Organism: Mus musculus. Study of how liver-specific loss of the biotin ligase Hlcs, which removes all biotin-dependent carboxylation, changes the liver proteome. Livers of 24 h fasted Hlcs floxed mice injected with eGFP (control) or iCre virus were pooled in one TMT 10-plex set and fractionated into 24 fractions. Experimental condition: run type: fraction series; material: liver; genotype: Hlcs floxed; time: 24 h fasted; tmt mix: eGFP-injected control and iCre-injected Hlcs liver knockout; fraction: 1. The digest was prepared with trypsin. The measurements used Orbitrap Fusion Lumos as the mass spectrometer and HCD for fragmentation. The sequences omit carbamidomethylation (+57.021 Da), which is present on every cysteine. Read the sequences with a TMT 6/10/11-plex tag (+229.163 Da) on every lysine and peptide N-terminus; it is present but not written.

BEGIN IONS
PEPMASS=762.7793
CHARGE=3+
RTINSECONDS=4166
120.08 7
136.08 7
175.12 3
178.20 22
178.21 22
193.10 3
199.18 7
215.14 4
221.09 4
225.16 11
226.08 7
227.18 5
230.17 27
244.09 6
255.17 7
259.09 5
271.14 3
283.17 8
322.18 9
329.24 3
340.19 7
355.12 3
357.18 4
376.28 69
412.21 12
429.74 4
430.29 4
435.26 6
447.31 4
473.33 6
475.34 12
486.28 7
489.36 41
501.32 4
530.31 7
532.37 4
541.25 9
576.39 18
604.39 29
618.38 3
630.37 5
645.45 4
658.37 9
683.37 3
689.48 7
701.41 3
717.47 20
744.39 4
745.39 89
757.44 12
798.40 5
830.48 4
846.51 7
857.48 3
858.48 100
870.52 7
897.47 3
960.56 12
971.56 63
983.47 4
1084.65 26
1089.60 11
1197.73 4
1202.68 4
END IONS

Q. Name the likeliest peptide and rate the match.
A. VTAEDLILIENELDIK
Match confidence: confident

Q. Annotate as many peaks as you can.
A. int(LI-CO) (199.18) | int(EN-H2O) (226.08) | int(LI) (227.18) | cleaved tag (230.17) | int(EN) (244.09) | b1 (329.24) | int(IEN) (357.18) | y1 (376.28) | b2 (430.29) | a3 (473.33) | y2 (489.36) | b3 (501.32) | y3 (604.39) | b4 (630.37) | y4 (717.47) | b5 (745.39) | a6 (830.48) | y5 (846.51) | b6 (858.48) | y6 (960.56) | b7 (971.56) | b8 (1084.65) | y7 (1089.60) | b9 (1197.73) | y8 (1202.68)

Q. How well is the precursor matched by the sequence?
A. Theoretical m/z = 762.7785, thus error = +1.1 ppm.

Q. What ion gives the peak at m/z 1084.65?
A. For m/z 1084.65, the assignment is b8: the first 8 residues (VTAEDLIL), charge 1+.